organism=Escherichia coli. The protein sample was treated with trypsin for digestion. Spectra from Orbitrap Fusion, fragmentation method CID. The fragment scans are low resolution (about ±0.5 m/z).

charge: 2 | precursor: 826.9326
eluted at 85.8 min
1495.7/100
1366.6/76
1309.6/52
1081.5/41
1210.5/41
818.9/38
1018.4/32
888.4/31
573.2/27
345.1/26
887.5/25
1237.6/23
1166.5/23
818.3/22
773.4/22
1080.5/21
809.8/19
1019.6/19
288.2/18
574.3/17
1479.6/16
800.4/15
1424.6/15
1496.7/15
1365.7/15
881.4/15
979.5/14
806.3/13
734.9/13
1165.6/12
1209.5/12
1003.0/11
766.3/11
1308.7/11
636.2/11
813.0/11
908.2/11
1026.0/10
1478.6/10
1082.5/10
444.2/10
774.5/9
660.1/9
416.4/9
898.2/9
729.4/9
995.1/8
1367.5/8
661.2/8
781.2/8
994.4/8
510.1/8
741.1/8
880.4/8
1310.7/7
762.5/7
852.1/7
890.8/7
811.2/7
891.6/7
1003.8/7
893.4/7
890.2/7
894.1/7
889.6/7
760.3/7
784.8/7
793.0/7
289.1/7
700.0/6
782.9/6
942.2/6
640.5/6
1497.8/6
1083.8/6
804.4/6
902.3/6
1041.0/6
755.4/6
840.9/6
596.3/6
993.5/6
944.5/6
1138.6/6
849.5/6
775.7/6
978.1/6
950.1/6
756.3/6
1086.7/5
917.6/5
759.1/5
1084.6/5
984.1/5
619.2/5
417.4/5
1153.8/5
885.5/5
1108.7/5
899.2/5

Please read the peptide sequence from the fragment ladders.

Precursor m/z 826.9326, charge 2+, neutral mass 1651.851 Da.

Take water plus a proton (19.018) as the start and read the y series from the C-terminus:
y2 288.2: +269.2 = a gap that may be L/I + R (this step gives no order)
y ion 766.3: +478.1 = residues left unassigned
y ion 880.4: +114.1 = N
y ion 993.5: +113.1 = L/I
y ion 1080.5: +87.0 = S
y ion 1209.5: +129.0 = E
y ion 1308.7: +99.2 = V
What is left from the last y ion to MH+: 344.2 = D with the terminal +229.16

The b ladder begins at 1.007 (a proton) and is read from the N-terminus:
b1 345.1: +344.1 = D with the terminal +229.16
b2 444.2: +99.1 = V
b3 573.2: +129.0 = E
b5 773.4: +200.2 = a gap that may be A + E, or L/I + S, or T + V (this step gives no order)
b6 887.5: +114.1 = N
b7 1018.4: +130.9 = M
b8 1165.6: +147.2 = F
b10 1365.7: +200.1 = a gap that may be A + E, or L/I + S, or T + V (this step gives no order)
b11 1478.6: +112.9 = L/I
Interval from the last b ion to the full peptide (MH+ less H2O): 156.2 = R

Result: (+229.16)-DVESLNMF<gap 200.1>LR, incomplete where a mass is shown. Mass does not tell L from I, so L stands for either.

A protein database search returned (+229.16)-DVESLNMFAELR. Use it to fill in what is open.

200.1 Da is AE, whose residues add up to 200.080.
Peptide mass: 1651.844 Da (calculated).

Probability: 99%
Labelled peaks: 288.2 is y_2; 345.1 is b_1; 444.2 is b_2; 573.2 is b_3; 755.4 is b_5-H2O; 766.3 is y_6; 773.4 is b_5; 774.5 is b_5 isotope; 818.9 is precursor-NH3²⁺; 880.4 is y_7; 887.5 is b_6; 993.5 is y_8; 1018.4 is b_7; 1019.6 is b_7 isotope; 1080.5 is y_9; 1165.6 is b_8; 1209.5 is y_10; 1308.7 is y_11; 1365.7 is b_10; 1478.6 is b_11